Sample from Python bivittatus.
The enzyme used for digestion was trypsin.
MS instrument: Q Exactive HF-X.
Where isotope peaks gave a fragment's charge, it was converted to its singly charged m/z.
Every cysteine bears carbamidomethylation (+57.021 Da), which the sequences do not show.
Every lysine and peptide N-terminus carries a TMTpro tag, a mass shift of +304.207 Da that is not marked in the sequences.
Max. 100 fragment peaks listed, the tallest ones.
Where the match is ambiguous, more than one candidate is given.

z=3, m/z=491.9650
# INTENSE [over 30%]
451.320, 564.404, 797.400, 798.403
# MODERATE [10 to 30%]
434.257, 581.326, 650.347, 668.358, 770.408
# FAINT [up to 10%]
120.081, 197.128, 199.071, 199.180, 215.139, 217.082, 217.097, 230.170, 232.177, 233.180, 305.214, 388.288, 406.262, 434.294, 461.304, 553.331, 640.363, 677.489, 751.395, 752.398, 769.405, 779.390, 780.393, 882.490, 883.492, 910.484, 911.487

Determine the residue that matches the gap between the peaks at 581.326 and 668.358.
It works out to 87.032, which fits serine (S) (residue mass 87.032).

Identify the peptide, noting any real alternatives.
#1 EFSEIIK (99%)

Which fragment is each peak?
ion	m/z
y1	451.320
y2	564.404
b4	797.400
b1	434.257
b3-H2O	650.347
b3	668.358
b2	581.326
a4	769.405
Imm-F	120.081
cleaved tag	305.214
internal-SE-H2O	199.071
y3	677.489
a2	553.331
b5	910.484
b4-H2O	779.390
a3	640.363
a1	406.262
internal-SE	217.082
a5	882.490
y1-NH3	434.294